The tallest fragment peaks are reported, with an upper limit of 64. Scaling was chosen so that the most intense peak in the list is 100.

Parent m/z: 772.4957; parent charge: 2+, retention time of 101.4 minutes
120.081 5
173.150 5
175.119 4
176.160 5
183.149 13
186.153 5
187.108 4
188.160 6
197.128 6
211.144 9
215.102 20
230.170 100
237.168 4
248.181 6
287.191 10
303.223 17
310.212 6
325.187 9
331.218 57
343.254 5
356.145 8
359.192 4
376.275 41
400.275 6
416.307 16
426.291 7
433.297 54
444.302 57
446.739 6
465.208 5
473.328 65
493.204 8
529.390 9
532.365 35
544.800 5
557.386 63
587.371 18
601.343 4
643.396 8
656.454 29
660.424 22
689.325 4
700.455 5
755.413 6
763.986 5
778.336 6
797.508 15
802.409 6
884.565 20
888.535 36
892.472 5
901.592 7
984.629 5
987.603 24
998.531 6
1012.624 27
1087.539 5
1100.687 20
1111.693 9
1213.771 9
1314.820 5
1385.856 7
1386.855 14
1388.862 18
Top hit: (tmt)-TILVDLQVGK(tmt)
ID confidence: 99%
Mods: a TMT 6/10/11-plex tag on the N-terminus and a TMT 6/10/11-plex tag on K10; Formula: C65[13C]8H128N14[15N]2O19; Theoretical neutral mass: 1542.9751 Da; Mass error: +1.1 ppm; Explained intensity: 67%; Neutral mass: 1542.977 Da; Residues whose order the peaks leave open: D5-L6
Fragment annotation: 187.108 (internal VD-CO) | 215.102 (internal VD) | 230.170 (whole tag) | 303.223 (a_1) | 331.218 (b_1) | 376.275 (y_1) | 416.307 (a_2) | 426.291 (b_2-H2O) | 433.297 (y_2) | 444.302 (b_2) | 529.390 (a_3) | 532.365 (y_3) | 557.386 (b_3) | 643.396 (y_4-NH3) | 656.454 (b_4) | 660.424 (y_4) | 763.986 (precursor-NH3++) | 884.565 (b_6) | 888.535 (y_6) | 984.629 (a_7) | 987.603 (y_7) | 1012.624 (b_7) | 1100.687 (y_8) | 1111.693 (b_8) | 1213.771 (y_9)

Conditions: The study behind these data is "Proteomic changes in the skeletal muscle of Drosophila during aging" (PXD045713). The sample analysed here came from Drosophila melanogaster. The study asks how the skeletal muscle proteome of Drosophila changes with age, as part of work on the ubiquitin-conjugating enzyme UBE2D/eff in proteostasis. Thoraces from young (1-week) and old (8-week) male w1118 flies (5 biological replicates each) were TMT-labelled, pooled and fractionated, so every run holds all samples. Conditions of this sample: run type: fraction series; strain: w1118; material: thorax (skeletal muscle), male; mixed conditions: age 1 week and 8 weeks; fraction: 8. The peptides come from proteins digested with trypsin. How were the spectra acquired? On Orbitrap Fusion, using HCD.